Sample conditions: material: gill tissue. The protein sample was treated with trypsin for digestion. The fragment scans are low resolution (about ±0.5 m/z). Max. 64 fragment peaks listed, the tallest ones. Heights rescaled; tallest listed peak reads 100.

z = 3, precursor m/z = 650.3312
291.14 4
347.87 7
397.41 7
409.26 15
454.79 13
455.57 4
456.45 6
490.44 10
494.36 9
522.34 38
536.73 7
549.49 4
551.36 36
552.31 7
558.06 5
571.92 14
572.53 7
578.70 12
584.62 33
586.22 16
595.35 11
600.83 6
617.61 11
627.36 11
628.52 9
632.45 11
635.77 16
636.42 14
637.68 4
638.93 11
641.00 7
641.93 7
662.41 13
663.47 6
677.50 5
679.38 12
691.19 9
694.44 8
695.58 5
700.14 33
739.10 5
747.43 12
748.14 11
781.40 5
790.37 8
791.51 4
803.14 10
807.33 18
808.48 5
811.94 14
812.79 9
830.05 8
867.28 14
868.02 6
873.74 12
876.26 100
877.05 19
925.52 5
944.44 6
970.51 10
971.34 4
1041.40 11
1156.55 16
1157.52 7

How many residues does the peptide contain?
17 residues.

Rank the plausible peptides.
VVKETHVDAYQQPYSGK (confidence 99%)

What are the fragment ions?
291.14 y3
551.36 y5
679.38 y6
807.33 y7
970.51 y8
1041.40 y9
1156.55 y10
747.43 y13++
811.94 y14++
876.26 y15++
584.62 y15+++
925.52 y16++
617.61 y16+++
456.45 b4
694.44 b6
347.87 b6++
397.41 b7++
454.79 b8++
490.44 b9++
571.92 b10++
635.77 b11++
700.14 b12++
830.05 b14++
873.74 b15++
662.41 y6-NH3
790.37 y7-NH3
803.14 y14-H2O++
552.31 y5 iso1
663.47 y6-NH3 iso1
791.51 y7-NH3 iso1
808.48 y7 iso1
971.34 y8 iso1
1157.52 y10 iso1

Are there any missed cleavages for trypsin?
n = 1; after K3.